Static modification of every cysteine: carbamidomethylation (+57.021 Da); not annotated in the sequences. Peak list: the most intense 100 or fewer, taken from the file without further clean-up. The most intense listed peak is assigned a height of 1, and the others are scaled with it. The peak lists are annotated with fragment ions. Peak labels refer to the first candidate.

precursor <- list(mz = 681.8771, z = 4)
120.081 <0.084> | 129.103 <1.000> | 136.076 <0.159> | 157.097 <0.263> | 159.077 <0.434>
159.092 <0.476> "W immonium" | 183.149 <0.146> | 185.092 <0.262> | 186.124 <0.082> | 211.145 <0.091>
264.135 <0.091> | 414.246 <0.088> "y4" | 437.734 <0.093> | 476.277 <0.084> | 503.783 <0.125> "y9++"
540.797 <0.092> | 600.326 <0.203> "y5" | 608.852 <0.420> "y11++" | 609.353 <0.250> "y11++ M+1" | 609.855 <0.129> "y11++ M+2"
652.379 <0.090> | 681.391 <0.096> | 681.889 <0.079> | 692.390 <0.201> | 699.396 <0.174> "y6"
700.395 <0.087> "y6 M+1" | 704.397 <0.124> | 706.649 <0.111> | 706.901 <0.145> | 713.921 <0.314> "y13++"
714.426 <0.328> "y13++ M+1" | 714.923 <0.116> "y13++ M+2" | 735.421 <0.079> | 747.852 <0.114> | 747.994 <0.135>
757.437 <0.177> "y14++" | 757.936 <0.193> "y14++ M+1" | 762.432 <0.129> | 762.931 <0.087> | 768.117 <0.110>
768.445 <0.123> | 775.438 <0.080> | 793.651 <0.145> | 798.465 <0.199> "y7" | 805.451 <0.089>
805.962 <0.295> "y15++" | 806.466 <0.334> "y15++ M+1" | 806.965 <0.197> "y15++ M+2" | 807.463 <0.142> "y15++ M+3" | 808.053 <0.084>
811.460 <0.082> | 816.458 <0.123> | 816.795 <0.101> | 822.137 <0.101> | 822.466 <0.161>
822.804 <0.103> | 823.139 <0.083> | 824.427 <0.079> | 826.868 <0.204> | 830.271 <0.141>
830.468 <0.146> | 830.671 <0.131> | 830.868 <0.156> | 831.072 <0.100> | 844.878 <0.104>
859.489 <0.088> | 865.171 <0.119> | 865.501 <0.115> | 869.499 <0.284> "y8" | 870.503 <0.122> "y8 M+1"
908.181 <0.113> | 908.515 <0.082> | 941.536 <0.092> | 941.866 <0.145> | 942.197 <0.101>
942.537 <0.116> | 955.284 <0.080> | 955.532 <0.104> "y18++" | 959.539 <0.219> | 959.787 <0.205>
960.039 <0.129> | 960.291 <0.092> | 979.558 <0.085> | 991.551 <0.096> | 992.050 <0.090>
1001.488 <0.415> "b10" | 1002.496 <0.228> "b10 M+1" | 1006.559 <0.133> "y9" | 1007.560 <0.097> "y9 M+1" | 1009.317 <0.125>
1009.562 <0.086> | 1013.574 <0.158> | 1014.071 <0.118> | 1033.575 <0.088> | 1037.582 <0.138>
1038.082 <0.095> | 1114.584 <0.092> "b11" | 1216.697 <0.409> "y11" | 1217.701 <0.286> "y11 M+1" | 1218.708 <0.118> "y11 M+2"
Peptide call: DKLQAGTTADLPSPLPLHAVVWAPRA - 0.99
Molecular formula: C124H198N34O35
Precursor mass error: +1.3 ppm
Explained intensity: 41%
Bond coverage: 12 of 25
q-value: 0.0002
Protein match: Protein purity of essence (LOC113494523, A0A7E5VK81)
Protein's organism: Trichoplusia ni
Observed mass: 2723.479 Da
Order taken from the database: D1-T8, A9-D10, P14-L15, P16-L17, A23-A26

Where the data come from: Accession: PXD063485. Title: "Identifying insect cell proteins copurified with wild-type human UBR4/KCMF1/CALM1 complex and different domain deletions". Sampled organism(s): Trichoplusia ni. Digested with Asp-N. The instrument in this experiment was Orbitrap Exploris 480; ions were fragmented by HCD.